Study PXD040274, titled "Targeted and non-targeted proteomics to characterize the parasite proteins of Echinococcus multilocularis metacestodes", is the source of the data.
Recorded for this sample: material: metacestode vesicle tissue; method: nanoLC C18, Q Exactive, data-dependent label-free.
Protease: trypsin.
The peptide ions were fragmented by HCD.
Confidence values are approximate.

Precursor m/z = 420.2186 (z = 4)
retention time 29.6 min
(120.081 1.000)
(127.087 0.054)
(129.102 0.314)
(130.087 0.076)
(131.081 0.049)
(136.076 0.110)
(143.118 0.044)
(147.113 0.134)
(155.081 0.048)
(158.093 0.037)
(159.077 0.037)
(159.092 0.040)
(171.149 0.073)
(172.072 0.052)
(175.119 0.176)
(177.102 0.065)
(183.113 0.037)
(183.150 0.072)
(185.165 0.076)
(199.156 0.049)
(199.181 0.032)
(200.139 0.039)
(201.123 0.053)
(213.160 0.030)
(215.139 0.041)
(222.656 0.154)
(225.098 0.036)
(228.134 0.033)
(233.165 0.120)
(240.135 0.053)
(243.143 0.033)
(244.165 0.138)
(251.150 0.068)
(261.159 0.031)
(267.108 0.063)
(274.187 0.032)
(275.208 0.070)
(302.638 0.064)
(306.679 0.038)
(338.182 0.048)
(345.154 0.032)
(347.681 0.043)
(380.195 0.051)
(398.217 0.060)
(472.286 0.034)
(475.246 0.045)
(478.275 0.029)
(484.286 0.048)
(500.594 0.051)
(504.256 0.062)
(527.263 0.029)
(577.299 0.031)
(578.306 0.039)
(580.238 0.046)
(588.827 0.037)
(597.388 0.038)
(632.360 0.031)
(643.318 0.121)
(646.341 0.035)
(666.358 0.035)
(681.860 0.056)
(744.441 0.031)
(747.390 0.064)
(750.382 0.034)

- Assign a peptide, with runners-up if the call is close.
  FIHEISGFDDLEKK
Assignment confidence: confident

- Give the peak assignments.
  120.081 = F immonium | 129.102 = y1-H2O | 130.087 = y1-NH3 | 147.113 = y1 | 233.165 = a2 | 261.159 = b2 | 275.208 = y2 | 380.195 = int. IHE | 398.217 = b3 | 527.263 = b4 | 632.360 = y5 | 747.390 = y6

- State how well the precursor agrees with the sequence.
  The error is +2.6 ppm relative to the theoretical m/z of 420.2175.

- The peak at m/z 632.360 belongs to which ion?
  Ion y5 is the peak at m/z 632.360: the last 5 residues (DLEKK), charge 1+.

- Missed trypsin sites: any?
  1: after K13.

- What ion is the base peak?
  Ion: F immonium. m/z: 120.081. Corresponds to the immonium ion of phenylalanine.